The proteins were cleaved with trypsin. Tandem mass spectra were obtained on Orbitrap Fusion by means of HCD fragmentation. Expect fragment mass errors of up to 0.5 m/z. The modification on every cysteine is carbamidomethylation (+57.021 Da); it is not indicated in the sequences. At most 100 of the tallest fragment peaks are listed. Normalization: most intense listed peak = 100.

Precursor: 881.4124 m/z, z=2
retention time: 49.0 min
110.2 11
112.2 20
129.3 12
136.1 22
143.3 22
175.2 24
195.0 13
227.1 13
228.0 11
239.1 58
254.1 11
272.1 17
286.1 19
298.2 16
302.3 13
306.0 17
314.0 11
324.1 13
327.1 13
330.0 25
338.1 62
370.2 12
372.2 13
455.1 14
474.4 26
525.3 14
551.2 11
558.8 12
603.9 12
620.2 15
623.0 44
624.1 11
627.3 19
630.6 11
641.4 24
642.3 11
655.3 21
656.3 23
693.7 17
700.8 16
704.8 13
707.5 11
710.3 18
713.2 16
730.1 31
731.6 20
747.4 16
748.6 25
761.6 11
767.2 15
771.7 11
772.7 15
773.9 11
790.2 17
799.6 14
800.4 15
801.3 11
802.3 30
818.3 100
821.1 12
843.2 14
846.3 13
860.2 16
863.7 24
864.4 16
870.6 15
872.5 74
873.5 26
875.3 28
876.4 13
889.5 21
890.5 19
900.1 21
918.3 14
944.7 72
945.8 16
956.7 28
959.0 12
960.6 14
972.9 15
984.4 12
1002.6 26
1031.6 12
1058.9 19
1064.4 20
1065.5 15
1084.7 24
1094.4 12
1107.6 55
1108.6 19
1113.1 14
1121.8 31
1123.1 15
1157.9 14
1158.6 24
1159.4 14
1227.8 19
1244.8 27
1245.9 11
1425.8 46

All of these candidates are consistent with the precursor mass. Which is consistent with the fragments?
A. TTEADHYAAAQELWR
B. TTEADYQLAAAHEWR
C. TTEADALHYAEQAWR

Candidate A. b and y ions with a match: 15 for A, 5 for B and 4 for C.

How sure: 99%
Assignments:
immonium H: 110.2
immonium Y: 136.1
y1+ or a2+: 175.2
y3+: 474.4
y10++: 623.0
a6+: 627.3
b6+: 655.3
y5+: 731.6
b7-H2O+: 800.4
y6+: 802.3
b7+: 818.3
precursor-H2O++: 872.5
b8+: 889.5
y8+: 944.7
y8+ M+1: 945.8
b9+: 960.6
b10+: 1031.6
y9+: 1107.6
y9+ M+1: 1108.6
y10+: 1244.8
y10+ M+1: 1245.9